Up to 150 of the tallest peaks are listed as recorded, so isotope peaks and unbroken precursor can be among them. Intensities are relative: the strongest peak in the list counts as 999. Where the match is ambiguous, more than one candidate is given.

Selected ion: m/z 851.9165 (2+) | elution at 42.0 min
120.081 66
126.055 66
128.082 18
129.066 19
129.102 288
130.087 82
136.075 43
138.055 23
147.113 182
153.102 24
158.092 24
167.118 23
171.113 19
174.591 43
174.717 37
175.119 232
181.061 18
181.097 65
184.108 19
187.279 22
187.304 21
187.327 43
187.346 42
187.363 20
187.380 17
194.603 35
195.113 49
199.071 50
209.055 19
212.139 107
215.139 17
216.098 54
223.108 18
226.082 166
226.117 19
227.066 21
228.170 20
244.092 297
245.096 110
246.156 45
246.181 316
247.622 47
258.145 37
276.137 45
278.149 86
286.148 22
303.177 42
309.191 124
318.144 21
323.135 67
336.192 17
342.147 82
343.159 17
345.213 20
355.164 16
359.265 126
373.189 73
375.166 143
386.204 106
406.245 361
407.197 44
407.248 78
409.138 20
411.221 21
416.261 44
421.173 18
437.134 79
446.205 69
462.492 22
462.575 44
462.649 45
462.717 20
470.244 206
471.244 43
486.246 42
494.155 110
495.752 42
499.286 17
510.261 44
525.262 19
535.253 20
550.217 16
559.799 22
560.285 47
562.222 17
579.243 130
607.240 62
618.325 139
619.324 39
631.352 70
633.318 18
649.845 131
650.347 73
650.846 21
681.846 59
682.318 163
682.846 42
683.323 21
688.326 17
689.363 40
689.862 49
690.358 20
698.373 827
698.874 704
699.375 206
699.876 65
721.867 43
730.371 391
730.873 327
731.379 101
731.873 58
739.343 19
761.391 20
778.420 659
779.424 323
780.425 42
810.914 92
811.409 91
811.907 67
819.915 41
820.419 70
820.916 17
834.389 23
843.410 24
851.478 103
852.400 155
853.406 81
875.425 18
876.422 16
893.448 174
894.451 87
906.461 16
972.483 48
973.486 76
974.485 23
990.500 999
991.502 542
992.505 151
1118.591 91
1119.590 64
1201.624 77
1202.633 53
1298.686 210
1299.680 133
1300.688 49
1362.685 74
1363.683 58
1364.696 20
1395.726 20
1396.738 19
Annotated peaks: 175.119 -> y1 +R | 303.177 -> y2 +Q | 416.261 -> y3 +L | 631.352 -> y5 +SQ | 778.420 -> y6 +F | 893.448 -> y7 +D | 990.500 -> y8 +P | 495.752 -> y8 2+ | 1118.591 -> y9 +K | 559.799 -> y9 2+ | 633.318 -> y10 2+ +M[Oxidation] | 1362.685 -> y11 +P | 681.846 -> y11 2+ | 730.371 -> y12 2+ +P | 244.092 -> b2 +EN | 158.092 -> y1-NH3 | 286.148 -> y2-NH3 | 761.391 -> y6-NH3 | 972.483 -> y8-H2O | 1201.624 -> y10-CH4SO | 1298.686 -> y11-CH4SO | 649.845 -> y11-CH4SO 2+ | 698.373 -> y12-CH4SO 2+ | 226.082 -> b2-H2O | 227.066 -> b2-NH3 | 323.135 -> b3-H2O | 421.173 -> b4-NH3 | 216.098 -> a2 | 819.915 -> precursor-CH4SO 2+ | 342.147 -> internal PPM[Oxidation] | 373.189 -> internal PM[Oxidation]K | 470.244 -> internal PPM[Oxidation]K | 682.318 -> internal PPM[Oxidation]KPD | 688.326 -> internal PDFSQL | 120.081 -> F immonium | 245.096 -> b2 iso1 | 471.244 -> internal PPM[Oxidation]K iso1 | 650.347 -> y11-CH4SO 2+ iso1 | 650.846 -> y11-CH4SO 2+ iso2 | 683.323 -> internal PPM[Oxidation]KPD iso1 | 698.874 -> y12-CH4SO 2+ iso1 | 699.375 -> y12-CH4SO 2+ iso2 | 699.876 -> y12-CH4SO 2+ iso3 | 730.873 -> y12 2+ iso1 | 731.379 -> y12 2+ iso2 | 779.424 -> y6 iso1 | 780.425 -> y6 iso2 | 820.419 -> precursor-CH4SO 2+ iso1 | 820.916 -> precursor-CH4SO 2+ iso2 | 894.451 -> y7 iso1 | 991.502 -> y8 iso1 | 992.505 -> y8 iso2 | 1119.590 -> y9 iso1 | 1202.633 -> y10-CH4SO iso1 | 1299.680 -> y11-CH4SO iso1 | 1300.688 -> y11-CH4SO iso2 | 1363.683 -> y11 iso1 | 1364.696 -> y11 iso2
Matches:
- ENPPM[Oxidation]KPDFSQLQR (99%)
Modified residues: oxidation on M5 | Formula: C73H115N21O24S | Calculated mass: 1701.8145 Da | Error: +2.3 ppm | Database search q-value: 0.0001 | Precursor neutral mass: 1701.818 Da

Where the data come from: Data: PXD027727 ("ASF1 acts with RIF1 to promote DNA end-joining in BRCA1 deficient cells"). The sample is from Homo sapiens. Proteins were proteolysed with trypsin. The instrument was Q Exactive HF, and the fragmentation method was HCD.